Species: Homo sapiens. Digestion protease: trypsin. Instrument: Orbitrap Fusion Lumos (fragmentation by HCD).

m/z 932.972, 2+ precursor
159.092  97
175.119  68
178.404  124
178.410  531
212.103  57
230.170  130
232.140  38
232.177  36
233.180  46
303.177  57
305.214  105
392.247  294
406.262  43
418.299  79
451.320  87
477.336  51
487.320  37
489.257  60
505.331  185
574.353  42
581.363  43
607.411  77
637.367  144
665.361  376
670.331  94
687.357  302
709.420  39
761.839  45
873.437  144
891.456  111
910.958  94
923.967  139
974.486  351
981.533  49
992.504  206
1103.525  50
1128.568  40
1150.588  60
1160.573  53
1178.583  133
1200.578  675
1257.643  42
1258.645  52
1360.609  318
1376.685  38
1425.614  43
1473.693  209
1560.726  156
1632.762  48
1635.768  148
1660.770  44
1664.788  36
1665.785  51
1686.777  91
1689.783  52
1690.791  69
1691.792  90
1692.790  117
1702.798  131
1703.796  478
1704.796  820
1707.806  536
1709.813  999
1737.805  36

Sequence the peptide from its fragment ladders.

For precursor m/z 932.972 and charge 2+: neutral mass 1863.929 Da.

The y series goes from the C-terminus, and its starting value is water plus a proton (19.018):
y1 175.119: +156.101 = R
y2 232.140: +57.021 = G
y3 303.177: +71.037 = A
y4 489.257: +186.080 = W
y6 687.357: +198.100 = a gap, perhaps P + T
y7 873.437: +186.080 = W
y8 974.486: +101.049 = T
y9 1103.525: +129.039 = E
y10 1200.578: +97.053 = P
y11 1360.609: +160.031 = C(+57.02)
y12 1473.693: +113.084 = L/I
Difference between MH+ and the last y ion: 391.24 = S with the terminal +304.21

b ladder, starting at 1.007 for a proton, read from the N-terminus:
b1 392.247: +391.240 = S with the terminal +304.21
b2 505.331: +113.084 = L/I
b3 665.361: +160.030 = C(+57.02)
b5 891.456: +226.095 = a gap, perhaps E + P
b6 992.504: +101.048 = T
b7 1178.583: +186.079 = W
b9 1376.685: +198.102 = a gap, perhaps P + T

Combined: (+304.21)-SLC(+57.02)PETW[198.102]WAGR. These steps give only the mass of each gap. Read L as L or I.

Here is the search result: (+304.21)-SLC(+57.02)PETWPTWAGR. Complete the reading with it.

PT weighs 198.100, for the gap of 198.102.
Total: 1863.926 Da calculated, 1863.929 Da from the precursor.

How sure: 0.99
Fragment ions: {"y1": 175.119, "y2": 232.140, "y3": 303.177, "y4": 489.257, "y6": 687.357, "y7": 873.437, "y8": 974.486, "y9": 1103.525, "y10": 1200.578, "y11": 1360.609, "y12": 1473.693, "b1": 392.247, "b2": 505.331, "b3": 665.361, "b5": 891.456, "b6": 992.504, "b7": 1178.583, "b9": 1376.685, "y6-NH3": 670.331, "b2-H2O": 487.320, "b7-H2O": 1160.573, "a2": 477.336, "a3": 637.367, "a7": 1150.588, "p-H2O++": 923.967, "imm. W": 159.092, "cleaved tag": 305.214}